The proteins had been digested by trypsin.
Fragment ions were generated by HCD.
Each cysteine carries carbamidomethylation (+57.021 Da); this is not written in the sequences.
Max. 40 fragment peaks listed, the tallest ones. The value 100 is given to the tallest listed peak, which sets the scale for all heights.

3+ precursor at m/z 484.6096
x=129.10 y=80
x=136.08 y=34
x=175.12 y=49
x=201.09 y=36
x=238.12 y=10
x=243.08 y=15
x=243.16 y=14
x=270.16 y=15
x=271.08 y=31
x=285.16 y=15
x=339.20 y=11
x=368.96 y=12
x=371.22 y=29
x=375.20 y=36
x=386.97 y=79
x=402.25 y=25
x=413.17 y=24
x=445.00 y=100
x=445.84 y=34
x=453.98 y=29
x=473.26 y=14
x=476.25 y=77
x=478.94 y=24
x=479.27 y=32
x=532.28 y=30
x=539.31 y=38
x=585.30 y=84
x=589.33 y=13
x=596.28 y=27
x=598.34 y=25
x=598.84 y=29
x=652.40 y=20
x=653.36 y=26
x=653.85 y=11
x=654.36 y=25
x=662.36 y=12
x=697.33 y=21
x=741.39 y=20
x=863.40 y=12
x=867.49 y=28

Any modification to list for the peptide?
No reportable modification.

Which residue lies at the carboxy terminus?
Arginine, R.

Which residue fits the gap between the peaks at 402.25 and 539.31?
Gap: 137.06 | Match: histidine (H) | Residue mass: 137.06

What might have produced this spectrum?
- KQSLQSQIHVQR - high

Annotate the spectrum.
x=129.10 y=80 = ?
x=136.08 y=34 = ?
x=175.12 y=49 = y1
x=201.09 y=36 = ?
x=238.12 y=10 = ?
x=243.08 y=15 = ?
x=243.16 y=14 = ?
x=270.16 y=15 = y4^2
x=271.08 y=31 = ?
x=285.16 y=15 = ?
x=339.20 y=11 = ?
x=368.96 y=12 = ?
x=371.22 y=29 = ?
x=375.20 y=36 = ?
x=386.97 y=79 = ?
x=402.25 y=25 = y3
x=413.17 y=24 = ?
x=445.00 y=100 = ?
x=445.84 y=34 = ?
x=453.98 y=29 = ?
x=473.26 y=14 = ?
x=476.25 y=77 = ?
x=478.94 y=24 = prec-17^3
x=479.27 y=32 = prec-17^3 iso1
x=532.28 y=30 = ?
x=539.31 y=38 = y4
x=585.30 y=84 = ?
x=589.33 y=13 = y10-18^2
x=596.28 y=27 = ?
x=598.34 y=25 = y10^2
x=598.84 y=29 = y10^2 iso1
x=652.40 y=20 = y5
x=653.36 y=26 = y11-18^2
x=653.85 y=11 = y11-17^2
x=654.36 y=25 = b6-18
x=662.36 y=12 = y11^2
x=697.33 y=21 = ?
x=741.39 y=20 = ?
x=863.40 y=12 = ?
x=867.49 y=28 = y7